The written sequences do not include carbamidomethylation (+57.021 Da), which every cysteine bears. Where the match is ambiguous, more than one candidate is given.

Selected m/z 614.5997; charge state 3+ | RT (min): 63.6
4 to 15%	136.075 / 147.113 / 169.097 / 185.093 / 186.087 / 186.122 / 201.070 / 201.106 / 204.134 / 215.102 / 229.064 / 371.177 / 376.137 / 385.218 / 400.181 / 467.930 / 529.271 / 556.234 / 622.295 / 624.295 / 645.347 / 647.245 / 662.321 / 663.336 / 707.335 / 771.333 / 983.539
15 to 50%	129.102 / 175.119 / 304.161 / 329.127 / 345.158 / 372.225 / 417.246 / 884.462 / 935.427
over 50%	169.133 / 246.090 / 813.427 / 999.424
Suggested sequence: VDGQSCPVPMM[Oxidation]YQEGK
Match confidence: 85%
PTMs: oxidation on M11 | Elemental formula: C76H120N20O27S3
Annotation: y1-H2O = 129.102, imm Y = 136.075, y1 = 147.113, y2-H2O = 186.122, y2 = 204.134, b2 = 215.102, b4 = 400.181, y5 = 624.295, b6 = 647.245, y6-CH4SO = 707.335, y6 = 771.333, y8-CH4SO = 935.427, y8 = 999.424
Probable second peptide in the scan: MNVAPACLPQK, 2+, precursor 614.81. Ions: b2 = 246.090, b3 = 345.158, y3 = 372.225, y7 = 813.427, y8 = 884.462, y9 = 983.539

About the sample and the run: Cleavage enzyme: trypsin. Note that the instrument was Q Exactive Plus.